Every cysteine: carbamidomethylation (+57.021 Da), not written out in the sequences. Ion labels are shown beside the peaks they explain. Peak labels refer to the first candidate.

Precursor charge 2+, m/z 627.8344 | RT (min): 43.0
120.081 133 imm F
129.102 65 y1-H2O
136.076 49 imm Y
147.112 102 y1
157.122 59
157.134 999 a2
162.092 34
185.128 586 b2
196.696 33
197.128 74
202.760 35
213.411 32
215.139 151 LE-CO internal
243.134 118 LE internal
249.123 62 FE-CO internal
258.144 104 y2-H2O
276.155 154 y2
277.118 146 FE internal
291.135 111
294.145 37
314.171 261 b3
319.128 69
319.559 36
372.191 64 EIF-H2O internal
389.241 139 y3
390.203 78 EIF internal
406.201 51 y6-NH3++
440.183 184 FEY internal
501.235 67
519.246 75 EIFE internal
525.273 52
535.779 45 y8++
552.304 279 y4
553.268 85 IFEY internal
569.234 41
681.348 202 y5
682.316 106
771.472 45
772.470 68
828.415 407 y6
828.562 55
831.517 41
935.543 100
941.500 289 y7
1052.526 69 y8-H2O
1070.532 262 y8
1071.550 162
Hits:
  ALEIFEYLEK | 99%
Modifications: none | Formula: C60H91N11O18 | Precursor error: -0.1 ppm | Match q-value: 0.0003

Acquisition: The protease used was trypsin. The fragmentation method was HCD, and the measurements were made on Q Exactive HF.